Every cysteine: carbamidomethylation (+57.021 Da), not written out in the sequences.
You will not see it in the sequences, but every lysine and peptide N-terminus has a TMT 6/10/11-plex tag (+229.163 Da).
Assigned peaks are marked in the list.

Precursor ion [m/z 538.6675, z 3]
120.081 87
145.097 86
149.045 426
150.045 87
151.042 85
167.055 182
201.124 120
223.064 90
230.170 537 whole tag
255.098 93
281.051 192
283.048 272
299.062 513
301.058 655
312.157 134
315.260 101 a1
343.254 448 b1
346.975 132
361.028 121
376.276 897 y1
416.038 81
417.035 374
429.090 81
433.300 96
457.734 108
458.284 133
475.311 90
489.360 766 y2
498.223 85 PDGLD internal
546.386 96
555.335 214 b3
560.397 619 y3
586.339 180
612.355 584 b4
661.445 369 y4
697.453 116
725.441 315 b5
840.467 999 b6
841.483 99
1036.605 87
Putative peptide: LPDGLDLTALK (99%)
Bonds covered: 9 of 10; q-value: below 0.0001; From protein: von Willebrand factor A domain containing 5B2 (Vwa5b2, D4A7U5); Protein positions: 1209-1219; Taxon: Rattus norvegicus; Observed mass: 1612.981 Da; Order not fixed by the main ion series: P2-D3

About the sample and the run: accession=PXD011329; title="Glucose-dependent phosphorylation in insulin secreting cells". The sample was prepared from Rattus norvegicus. Conditions of this sample: strain: INS-1E; material: cell lysate; medium: Krebs-Ringer bicarbonate HEPES buffer; multiplexed conditions: high glucose 16.7 mM and low glucose 2.5 mM at 5, 30 and 60 min. Digestion of the proteins employed trypsin. The experiment used LTQ Orbitrap Elite as its mass spectrometer.